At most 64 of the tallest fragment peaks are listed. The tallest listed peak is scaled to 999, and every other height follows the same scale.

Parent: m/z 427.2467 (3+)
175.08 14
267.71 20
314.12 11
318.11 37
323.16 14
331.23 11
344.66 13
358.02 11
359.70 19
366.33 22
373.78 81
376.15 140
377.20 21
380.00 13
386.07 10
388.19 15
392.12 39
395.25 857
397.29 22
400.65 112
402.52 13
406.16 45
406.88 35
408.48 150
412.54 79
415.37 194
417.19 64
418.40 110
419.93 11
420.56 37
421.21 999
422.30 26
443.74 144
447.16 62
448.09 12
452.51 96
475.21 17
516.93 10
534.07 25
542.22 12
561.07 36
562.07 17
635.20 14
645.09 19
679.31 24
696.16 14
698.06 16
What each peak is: y3++ at 267.71; y4++ at 318.11; b5++ at 373.78; y1 at 376.15; y1 13C at 377.20; precursor-H2O+++ at 421.21; b7-H2O++ at 443.74; y2 at 447.16; y2 13C at 448.09; b7++ at 452.51; y3 at 534.07
Match: (+229.16)-AESQTSAK(+229.16), probability 95%
Theoretical neutral mass: 1278.7185 Da
Precursor mass error: -0.2 ppm
Cleavages seen: 4 of 7
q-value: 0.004
Taxon: Mus musculus
Stretches of unproven order: A1-Q4

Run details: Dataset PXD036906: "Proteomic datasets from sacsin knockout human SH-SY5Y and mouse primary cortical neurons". Biological source: Mus musculus. Protease for the digest: trypsin. Peptide fragmentation: CID. MS2 resolution: low (0.5 m/z tolerance).